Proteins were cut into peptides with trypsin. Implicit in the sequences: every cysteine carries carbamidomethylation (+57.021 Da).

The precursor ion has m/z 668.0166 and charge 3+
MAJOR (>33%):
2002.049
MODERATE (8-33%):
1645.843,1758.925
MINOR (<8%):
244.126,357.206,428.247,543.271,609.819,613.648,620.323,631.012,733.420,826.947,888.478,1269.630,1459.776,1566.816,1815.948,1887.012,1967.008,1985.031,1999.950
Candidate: DKLADLQANGKDPFQITK
Estimated confidence: 0.90
Competing matches: none
Formula: C88H144N24O29
Calculated mass: 2001.0531 Da
Precursor error: -12.5 ppm
Bonds covered: 7 of 17
Precursor neutral mass: 2001.028 Da
Order taken from the database: L6-Q7, A8-D12, P13-K18
Explained peaks: {"244.126": "b2", "357.206": "b3", "428.247": "b4", "543.271": "b5", "609.819": "y11++", "733.420": "y6", "1269.630": "b12", "1459.776": "y13", "1645.843": "y15", "1758.925": "y16", "1887.012": "y17", "2002.049": "parent"}